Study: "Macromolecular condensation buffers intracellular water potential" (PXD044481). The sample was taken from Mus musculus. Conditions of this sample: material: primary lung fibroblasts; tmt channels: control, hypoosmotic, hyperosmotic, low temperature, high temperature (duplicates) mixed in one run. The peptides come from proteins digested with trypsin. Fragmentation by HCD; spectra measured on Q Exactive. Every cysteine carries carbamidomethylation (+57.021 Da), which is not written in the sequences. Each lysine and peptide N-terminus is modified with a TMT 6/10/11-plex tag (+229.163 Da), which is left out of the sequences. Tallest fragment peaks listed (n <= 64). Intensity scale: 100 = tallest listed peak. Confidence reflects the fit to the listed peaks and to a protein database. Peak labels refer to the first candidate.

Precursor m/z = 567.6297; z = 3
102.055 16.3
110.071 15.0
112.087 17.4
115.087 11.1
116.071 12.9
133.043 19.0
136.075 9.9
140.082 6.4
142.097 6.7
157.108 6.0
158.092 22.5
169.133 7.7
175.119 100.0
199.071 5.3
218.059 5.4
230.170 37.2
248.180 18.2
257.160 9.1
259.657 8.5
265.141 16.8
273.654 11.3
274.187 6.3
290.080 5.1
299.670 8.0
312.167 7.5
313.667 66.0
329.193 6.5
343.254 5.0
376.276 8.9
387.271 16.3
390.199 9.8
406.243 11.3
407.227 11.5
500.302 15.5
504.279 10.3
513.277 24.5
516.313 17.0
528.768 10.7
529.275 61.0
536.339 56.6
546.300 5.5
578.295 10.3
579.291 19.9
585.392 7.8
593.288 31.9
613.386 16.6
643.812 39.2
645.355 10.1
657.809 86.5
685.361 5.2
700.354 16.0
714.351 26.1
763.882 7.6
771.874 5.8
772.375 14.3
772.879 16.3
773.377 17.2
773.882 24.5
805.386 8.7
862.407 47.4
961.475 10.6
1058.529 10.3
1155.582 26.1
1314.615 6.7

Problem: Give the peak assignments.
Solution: 102.055 is imm(E), 112.087 is imm(R-NH3), 133.043 is imm(C(cam)), 157.108 is y1-H2O+, 158.092 is y1-NH3+, 175.119 is y1+, 218.059 is int. GC, 230.170 is cleaved tag, 257.160 is y2-NH3+, 265.141 is b2-NH3++, 273.654 is b2++, 274.187 is y2+, 290.080 is int. CE, 313.667 is b3-NH3++, 387.271 is y3+, 390.199 is b1+, 516.313 is y4+, 528.768 is b7++, 529.275 is b2-NH3+, 546.300 is b2+, 578.295 is y10++, 593.288 is b8++, 645.355 is y5+, 657.809 is b9++, 714.351 is b10++, 763.882 is b11++, 805.386 is y6+, 862.407 is y7+, 961.475 is y8+, 1058.529 is y9+, 1155.582 is y10+, 1314.615 is b9+

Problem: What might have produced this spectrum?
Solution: CRPPVGCEELVR - 0.99